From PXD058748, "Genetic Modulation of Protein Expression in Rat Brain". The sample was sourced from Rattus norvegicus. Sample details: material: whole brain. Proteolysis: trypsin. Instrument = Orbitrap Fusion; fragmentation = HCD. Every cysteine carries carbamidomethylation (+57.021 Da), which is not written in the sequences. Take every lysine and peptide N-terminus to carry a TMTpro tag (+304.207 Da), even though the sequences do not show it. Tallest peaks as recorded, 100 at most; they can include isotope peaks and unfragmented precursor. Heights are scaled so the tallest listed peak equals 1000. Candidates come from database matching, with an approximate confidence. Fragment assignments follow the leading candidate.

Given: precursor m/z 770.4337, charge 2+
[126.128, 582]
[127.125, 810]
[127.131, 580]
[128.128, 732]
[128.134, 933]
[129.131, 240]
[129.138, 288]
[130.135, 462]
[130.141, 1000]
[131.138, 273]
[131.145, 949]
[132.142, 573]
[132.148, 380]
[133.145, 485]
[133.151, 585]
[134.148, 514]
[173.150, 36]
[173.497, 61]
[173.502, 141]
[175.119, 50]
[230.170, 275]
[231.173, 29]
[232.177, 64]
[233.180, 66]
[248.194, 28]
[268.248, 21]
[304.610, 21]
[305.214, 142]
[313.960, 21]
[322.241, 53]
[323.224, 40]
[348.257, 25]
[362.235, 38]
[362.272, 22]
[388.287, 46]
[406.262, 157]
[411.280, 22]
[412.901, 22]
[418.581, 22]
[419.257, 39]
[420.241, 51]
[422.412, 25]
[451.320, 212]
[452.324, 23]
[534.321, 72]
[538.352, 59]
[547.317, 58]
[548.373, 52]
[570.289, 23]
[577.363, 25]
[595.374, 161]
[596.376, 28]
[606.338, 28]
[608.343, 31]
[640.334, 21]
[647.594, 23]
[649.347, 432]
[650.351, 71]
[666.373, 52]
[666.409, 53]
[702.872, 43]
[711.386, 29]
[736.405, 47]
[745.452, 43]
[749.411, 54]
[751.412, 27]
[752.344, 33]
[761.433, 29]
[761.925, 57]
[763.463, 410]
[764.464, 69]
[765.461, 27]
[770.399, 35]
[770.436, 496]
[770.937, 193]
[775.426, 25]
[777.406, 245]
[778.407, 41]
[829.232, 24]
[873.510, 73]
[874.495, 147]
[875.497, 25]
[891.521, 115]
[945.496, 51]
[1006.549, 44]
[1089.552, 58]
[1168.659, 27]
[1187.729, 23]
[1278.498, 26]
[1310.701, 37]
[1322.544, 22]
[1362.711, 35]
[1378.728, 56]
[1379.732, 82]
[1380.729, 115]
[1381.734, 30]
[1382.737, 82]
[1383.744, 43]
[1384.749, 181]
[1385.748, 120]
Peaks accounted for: y1 +K at 451.32, y2 +S at 538.35, y3 +G at 595.37, y4 +A at 666.41, y5 +P at 763.46, y6 +Q at 891.52, y7 +D at 1006.55, b1 +T at 406.26, b2 +Q at 534.32, b3 +D at 649.35, b4 +Q at 777.41, b6 +PA at 945.50, b8 +GS at 1089.55, y3-18 at 577.36, y5-18 at 745.45, y6-18 at 873.51, y6-17 at 874.50, a4 at 749.41, precursor-18^2 at 761.43, precursor-17^2 at 761.93, precursor^2 at 770.44, intact tag at 305.21, reporter ion at 126.13, reporter ion at 127.13, reporter ion at 127.13, reporter ion at 128.13, reporter ion at 128.13, reporter ion at 129.13, reporter ion at 129.14, reporter ion at 130.14, reporter ion at 130.14, reporter ion at 131.14, reporter ion at 131.15, reporter ion at 132.14, reporter ion at 132.15, reporter ion at 133.15, reporter ion at 133.15, reporter ion at 134.15, y1 iso1 at 452.32, y3 iso1 at 596.38, b3 iso1 at 650.35, y5 iso1 at 764.46, y5 iso2 at 765.46, precursor^2 iso1 at 770.94, b4 iso1 at 778.41, y6-17 iso1 at 875.50
Candidate peptides:
* TQDQPAGSK | 0.99
PTMs: only the fixed ones | Chemical formula: C53[13C]14H112N14[15N]4O22 | Monoisotopic mass: 1538.8550 Da | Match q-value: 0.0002 | From protein: Rho GTPase activating protein 23 (Arhgap23, F1M2D4) | Location: 895-903 | Species: Rattus norvegicus | Precursor neutral mass: 1538.853 Da